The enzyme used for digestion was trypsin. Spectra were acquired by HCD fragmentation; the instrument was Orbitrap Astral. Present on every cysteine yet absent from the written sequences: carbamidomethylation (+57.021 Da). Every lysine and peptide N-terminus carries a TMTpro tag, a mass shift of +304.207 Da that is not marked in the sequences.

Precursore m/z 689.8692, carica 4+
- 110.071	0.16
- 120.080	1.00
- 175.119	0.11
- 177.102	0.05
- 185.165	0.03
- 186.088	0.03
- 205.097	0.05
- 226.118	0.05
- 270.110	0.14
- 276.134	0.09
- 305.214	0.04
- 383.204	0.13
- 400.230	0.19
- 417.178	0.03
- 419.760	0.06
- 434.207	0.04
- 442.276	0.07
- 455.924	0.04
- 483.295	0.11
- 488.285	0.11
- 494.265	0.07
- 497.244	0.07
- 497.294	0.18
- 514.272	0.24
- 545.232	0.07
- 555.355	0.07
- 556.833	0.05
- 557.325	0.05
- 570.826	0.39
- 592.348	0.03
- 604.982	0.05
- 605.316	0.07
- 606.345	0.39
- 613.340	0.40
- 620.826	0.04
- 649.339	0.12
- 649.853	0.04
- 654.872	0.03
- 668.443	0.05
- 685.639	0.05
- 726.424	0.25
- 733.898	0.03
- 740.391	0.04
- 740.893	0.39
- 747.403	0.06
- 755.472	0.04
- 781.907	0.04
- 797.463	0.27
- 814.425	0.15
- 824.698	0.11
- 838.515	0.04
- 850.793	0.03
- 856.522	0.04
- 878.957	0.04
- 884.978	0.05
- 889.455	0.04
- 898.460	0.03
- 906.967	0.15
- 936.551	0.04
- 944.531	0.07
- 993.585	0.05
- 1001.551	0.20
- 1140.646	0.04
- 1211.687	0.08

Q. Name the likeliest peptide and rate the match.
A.
1. HLISTHFAPGDFQGFALVNPQR | 99%

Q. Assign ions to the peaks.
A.
175.119 y1
400.230 y3
514.272 y4
613.340 y5
726.424 y6
797.463 y7
944.531 y8
1001.551 y9
442.276 b1
555.355 b2
668.443 b3
755.472 b4
856.522 b5
993.585 b6
497.294 b6^2
1140.646 b7
570.826 b7^2
1211.687 b8
606.345 b8^2
654.872 b9^2
455.924 b10^3
740.893 b11^2
494.265 b11^3
814.425 b12^2
906.967 b14^2
604.982 b14^3
383.204 y3-NH3
497.244 y4-NH3
838.515 b5-H2O
419.760 b5-H2O^2
488.285 b6-H2O^2
898.460 b14-NH3^2
177.102 int. GF-CO
186.088 int. QG
205.097 int. GF
226.118 int. PQ
270.110 int. PGD
276.134 int. FQ
417.178 int. PGDF
545.232 int. PGDFQ
110.071 Imm-H
120.080 Imm-F
305.214 tag ion
605.316 b14^3 isotope

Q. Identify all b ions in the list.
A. b1, b2, b3, b4, b5, b6, b7, b8, b9, b10, b11, b12 and b14.

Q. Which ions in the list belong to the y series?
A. y1, y3, y4, y5, y6, y7, y8 and y9.

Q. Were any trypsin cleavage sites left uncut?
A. Missed cleavages: none.